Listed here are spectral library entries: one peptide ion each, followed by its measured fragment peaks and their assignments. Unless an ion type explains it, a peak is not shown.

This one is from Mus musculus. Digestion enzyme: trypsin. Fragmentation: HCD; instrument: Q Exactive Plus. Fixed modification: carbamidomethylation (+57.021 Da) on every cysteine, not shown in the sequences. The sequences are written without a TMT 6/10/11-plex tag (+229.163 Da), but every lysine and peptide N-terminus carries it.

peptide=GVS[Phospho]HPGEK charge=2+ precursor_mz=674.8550
110.072 3 imm. H
230.170 18 whole tag
287.193 2 b1
358.266 1 a2
376.275 7 y1
386.260 5 b2
455.281 7 b3-H3PO4
562.339 2 y3
592.341 8 b4-H3PO4
625.866 100 parent-H3PO4^2+
659.392 13 y4
796.456 2 y5
865.468 3 y6-H3PO4
Certainty: almost certain, 99%

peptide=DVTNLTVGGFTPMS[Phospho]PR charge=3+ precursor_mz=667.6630
120.081 64 imm. F
175.119 35 y1
228.134 8 NL internal
230.171 36 whole tag
272.172 61 y2
334.134 11 y5^2+
345.197 9 b1
444.267 20 b2
527.302 9 b3-H2O
545.315 26 b3
569.287 43 y5-H3PO4
659.356 100 b4
670.336 19 y6-H3PO4
744.444 9 a5
772.441 44 b5
817.407 13 y7-H3PO4
855.481 52 b6-H2O
873.492 29 b6
874.426 17 y8-H3PO4
931.447 57 y9-H3PO4
1029.407 12 y9
1030.527 15 y10-H3PO4
1086.594 7 b9
Certainty: almost certain, 99%

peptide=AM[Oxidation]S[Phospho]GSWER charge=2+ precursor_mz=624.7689
102.055 3 imm. E
112.087 5 imm. R-NH3
158.093 4 y1-NH3
159.091 8 imm. W
175.119 35 y1
230.170 24 whole tag
273.212 8 a1
287.134 5 y2-NH3
301.207 7 b1
304.162 3 y2
384.246 4 b2-CH4SO
473.217 3 y3-NH3
490.241 5 y3
517.265 7 b3-H3PO4
575.779 100 parent-H3PO4^2+
577.275 4 y4
592.768 38 parent-CH4SO^2+
615.764 5 parent-H2O^2+
634.295 14 y5
847.397 3 b6-H3PO4
Certainty: almost certain, 99%